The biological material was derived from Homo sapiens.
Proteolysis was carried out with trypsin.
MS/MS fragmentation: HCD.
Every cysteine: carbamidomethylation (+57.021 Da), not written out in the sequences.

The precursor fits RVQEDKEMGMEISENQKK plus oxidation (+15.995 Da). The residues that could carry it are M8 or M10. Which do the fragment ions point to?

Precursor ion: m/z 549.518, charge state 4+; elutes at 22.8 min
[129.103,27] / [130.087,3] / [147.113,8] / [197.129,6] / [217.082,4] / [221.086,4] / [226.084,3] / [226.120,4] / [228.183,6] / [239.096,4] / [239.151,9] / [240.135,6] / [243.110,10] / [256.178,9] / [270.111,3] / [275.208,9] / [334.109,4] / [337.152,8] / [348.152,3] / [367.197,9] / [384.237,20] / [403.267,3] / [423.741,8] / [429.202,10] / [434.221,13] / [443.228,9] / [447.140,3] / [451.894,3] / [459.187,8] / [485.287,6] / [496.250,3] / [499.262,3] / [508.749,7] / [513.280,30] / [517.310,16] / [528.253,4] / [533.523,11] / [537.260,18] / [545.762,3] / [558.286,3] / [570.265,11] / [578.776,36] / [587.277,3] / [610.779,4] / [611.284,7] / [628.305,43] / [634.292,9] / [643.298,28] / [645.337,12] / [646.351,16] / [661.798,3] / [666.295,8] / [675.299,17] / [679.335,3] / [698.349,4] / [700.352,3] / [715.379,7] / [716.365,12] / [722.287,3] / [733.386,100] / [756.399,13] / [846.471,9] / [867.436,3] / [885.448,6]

On the basis of b8^2 at 508.749 and b9^2 at 537.260, the site that fits is M10, not M8. The modified residue is M10: RVQEDKEMGM(+15.99)EISENQKK.

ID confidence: confident
Marked peaks:
147.11 → y1
275.21 → y2
403.27 → y3
517.31 → y4
646.35 → y5
733.39 → y6
367.20 → y6^2
846.47 → y7
423.74 → y7^2
256.18 → b2
384.24 → b3
513.28 → b4
628.31 → b5
756.40 → b6
885.45 → b7
443.23 → b7^2
508.75 → b8^2
537.26 → b9^2
610.78 → b10^2
675.30 → b11^2
129.10 → y1-H2O
130.09 → y1-NH3
715.38 → y6-H2O
716.37 → y6-NH3
239.15 → b2-NH3
496.25 → b4-NH3
611.28 → b5-NH3
867.44 → b7-H2O
434.22 → b7-H2O^2
528.25 → b9-H2O^2
666.30 → b11-H2O^2
228.18 → a2
485.29 → a4
217.08 → int(SE)
243.11 → int(NQ)
334.11 → int(GM(+15.99)E)
459.19 → int(SENQ)